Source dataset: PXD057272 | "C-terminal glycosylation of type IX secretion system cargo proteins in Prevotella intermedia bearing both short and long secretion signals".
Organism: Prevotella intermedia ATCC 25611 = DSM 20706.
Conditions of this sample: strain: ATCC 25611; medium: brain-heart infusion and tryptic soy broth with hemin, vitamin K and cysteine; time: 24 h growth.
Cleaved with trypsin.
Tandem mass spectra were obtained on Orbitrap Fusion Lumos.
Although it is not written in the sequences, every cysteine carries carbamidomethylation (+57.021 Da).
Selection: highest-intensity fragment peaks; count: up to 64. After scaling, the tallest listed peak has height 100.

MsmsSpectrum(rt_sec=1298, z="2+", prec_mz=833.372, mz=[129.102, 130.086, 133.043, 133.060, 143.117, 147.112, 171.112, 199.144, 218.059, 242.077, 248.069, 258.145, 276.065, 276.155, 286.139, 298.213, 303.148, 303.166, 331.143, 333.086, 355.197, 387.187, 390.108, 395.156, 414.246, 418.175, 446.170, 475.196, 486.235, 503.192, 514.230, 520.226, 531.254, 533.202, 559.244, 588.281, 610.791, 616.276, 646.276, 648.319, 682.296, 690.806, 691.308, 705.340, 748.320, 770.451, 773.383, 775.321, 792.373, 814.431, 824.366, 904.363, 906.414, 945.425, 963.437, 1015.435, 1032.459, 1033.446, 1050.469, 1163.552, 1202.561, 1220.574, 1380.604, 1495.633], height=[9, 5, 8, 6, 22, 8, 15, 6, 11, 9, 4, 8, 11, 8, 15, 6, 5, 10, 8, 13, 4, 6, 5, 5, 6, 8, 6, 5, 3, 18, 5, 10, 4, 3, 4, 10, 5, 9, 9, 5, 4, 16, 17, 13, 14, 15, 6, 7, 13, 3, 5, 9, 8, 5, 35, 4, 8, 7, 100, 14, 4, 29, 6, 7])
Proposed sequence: GLDCGISGNSGKDEEK
Chance of being right: 0.99
Alternatives: none
PTMs: only the fixed ones | Monoisotopic mass: 1664.7312 Da | Matched intensity: 80% | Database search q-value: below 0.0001 | Residues whose order the peaks leave open: G1-L2, D13-E14
Annotation: 147.112 y1, 276.155 y2, 520.226 y4, 648.319 y5, 705.340 y6, 792.373 y7, 906.414 y8, 963.437 y9, 1050.469 y10, 1163.552 y11, 1220.574 y12, 610.791 y12²⁺, 1380.604 y13, 690.806 y13²⁺, 1495.633 y14, 748.320 y14²⁺, 171.112 b2, 286.139 b3, 446.170 b4, 503.192 b5, 616.276 b6, 129.102 y1-H2O, 130.086 y1-NH3, 387.187 y3-H2O, 945.425 y9-H2O, 1032.459 y10-H2O, 1033.446 y10-NH3, 1202.561 y12-H2O, 682.296 y13-NH3²⁺, 143.117 a2, 258.145 a3, 418.175 a4, 475.196 a5, 588.281 a6, 824.366 prec-H2O²⁺, 218.059 int CG, 248.069 int DC-CO, 276.065 int DC, 331.143 int CGI, 333.086 int DCG, 133.043 imm C(cam), 691.308 y13²⁺ iso1